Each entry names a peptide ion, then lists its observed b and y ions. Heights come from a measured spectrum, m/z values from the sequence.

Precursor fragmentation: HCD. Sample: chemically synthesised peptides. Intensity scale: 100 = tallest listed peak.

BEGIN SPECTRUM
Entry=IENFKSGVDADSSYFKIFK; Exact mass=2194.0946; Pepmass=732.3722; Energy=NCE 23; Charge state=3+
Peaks
1) 147.113: 17 (y1)
2) 243.134: 91 (b2)
3) 294.181: 14 (y2)
4) 407.265: 6 (y3)
5) 510.282: 21 (y8++)
6) 567.795: 5 (y9++)
7) 588.780: 6 (b11++)
8) 603.314: 16 (y10++)
9) 632.340: 26 (b5)
10) 660.827: 11 (y11++)
11) 682.429: 10 (y5)
12) 719.372: 14 (b6)
13) 738.872: 21 (y13++)
14) 776.394: 6 (b7)
15) 782.388: 67 (y14++)
16) 845.492: 7 (y6)
17) 875.462: 11 (b8)
18) 932.524: 12 (y7)
19) 951.468: 10 (b17++)
20) 976.991: 100 (y17++)
21) 990.489: 8 (b9)
22) 1019.556: 16 (y8)
23) 1041.513: 25 (y18++)
24) 1134.583: 10 (y9)
END SPECTRUM

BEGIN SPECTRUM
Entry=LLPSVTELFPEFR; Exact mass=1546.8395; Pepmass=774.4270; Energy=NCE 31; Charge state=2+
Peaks
1) 175.119: 4 (y1)
2) 227.175: 11 (b2)
3) 322.187: 10 (y2)
4) 548.283: 40 (y4)
5) 661.343: 100 (y11++)
6) 695.351: 42 (y5)
7) 717.885: 5 (y12++)
8) 740.419: 2 (b7)
9) 808.435: 30 (y6)
10) 937.478: 26 (y7)
11) 1038.526: 65 (y8)
12) 1137.594: 16 (y9)
13) 1224.626: 17 (y10)
14) 1321.679: 34 (y11)
END SPECTRUM

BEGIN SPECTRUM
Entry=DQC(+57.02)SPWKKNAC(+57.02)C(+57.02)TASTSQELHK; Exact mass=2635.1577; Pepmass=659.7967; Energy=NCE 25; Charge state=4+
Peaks
1) 147.113: 16 (y1)
2) 244.093: 40 (b2)
3) 284.172: 9 (y2)
4) 371.198: 13 (y6++)
5) 397.256: 7 (y3)
6) 404.123: 13 (b3)
7) 421.722: 20 (y7++)
8) 465.238: 20 (y8++)
9) 491.155: 5 (b4)
10) 526.298: 14 (y4)
11) 572.764: 7 (b9++)
12) 578.935: 8 (y15+++)
13) 598.917: 5 (b15+++)
14) 608.282: 7 (b10++)
15) 631.296: 38 (y11++)
16) 654.357: 27 (y5)
17) 688.298: 6 (b11++)
18) 711.311: 7 (y12++)
19) 716.010: 31 (y18+++)
20) 741.389: 39 (y6)
21) 745.021: 34 (y19+++)
22) 746.830: 7 (y13++)
23) 768.313: 6 (b12++)
24) 798.365: 100 (y20+++)
25) 803.851: 14 (y14++)
26) 818.837: 15 (b13++)
27) 830.691: 9 (b21+++)
28) 842.437: 22 (y7)
29) 854.355: 20 (b14++)
30) 867.898: 6 (y15++)
31) 897.871: 13 (b15++)
32) 929.469: 27 (y8)
33) 948.395: 12 (b16++)
34) 1000.506: 9 (y9)
END SPECTRUM